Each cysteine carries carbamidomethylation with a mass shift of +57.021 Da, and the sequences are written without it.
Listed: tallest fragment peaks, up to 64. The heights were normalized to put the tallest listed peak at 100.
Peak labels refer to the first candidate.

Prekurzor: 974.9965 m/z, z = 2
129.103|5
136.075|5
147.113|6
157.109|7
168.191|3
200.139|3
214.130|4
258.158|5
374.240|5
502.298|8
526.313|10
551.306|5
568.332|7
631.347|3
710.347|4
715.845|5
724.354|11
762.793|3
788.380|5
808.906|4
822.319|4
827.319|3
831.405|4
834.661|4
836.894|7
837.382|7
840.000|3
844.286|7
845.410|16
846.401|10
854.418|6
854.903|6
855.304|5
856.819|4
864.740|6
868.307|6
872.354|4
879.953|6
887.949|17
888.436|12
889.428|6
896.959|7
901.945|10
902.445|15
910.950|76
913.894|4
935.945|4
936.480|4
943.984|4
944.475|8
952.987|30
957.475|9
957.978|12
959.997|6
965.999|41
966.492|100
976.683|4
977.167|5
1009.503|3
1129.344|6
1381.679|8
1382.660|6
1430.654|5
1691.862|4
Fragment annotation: 147.113 y1; 374.240 y3; 502.298 y4; 631.347 y5; 1009.503 y8; 1381.679 y12; 1691.862 y15; 896.959 y16++; 258.158 b2; 568.332 b5; 724.354 b13++; 788.380 b14++; 845.410 b15++; 901.945 b16++; 129.103 y1-H2O; 887.949 y16-H2O++; 888.436 y16-NH3++; 551.306 b5-NH3; 1430.654 b13-NH3; 715.845 b13-NH3++; 836.894 b15-NH3++; 965.999 p-H2O++; 966.492 p-NH3++; 214.130 internal GR; 136.075 immonium Y; 902.445 b16++ isotope
ID: RTPGRPTSSQSYEQNIK - 99%
PTMs: none
Elemental formula: C81H133N27O29
Calculated mass: 1947.9763 Da
Precursor error: +1.1 ppm
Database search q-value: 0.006
Protein: Eukaryotic translation initiation factor 4E type 2 (EIF4E2, O60573)
Protein positions: 67-83
Residues the ladder does not order: P3-R5, P6-S9, Q10-Y12

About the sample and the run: The sample comes from Homo sapiens. Sample conditions: strain: MHCC97H; material: cells; genotype: overexpression of Myc-tagged TNFAIP1; treatment: anti-Myc co-immunoprecipitation; extract: anti-Myc pull-down, in-gel tryptic digest. Proteins were cut into peptides with trypsin. Fragmentation by HCD; spectra measured on Q Exactive HF-X.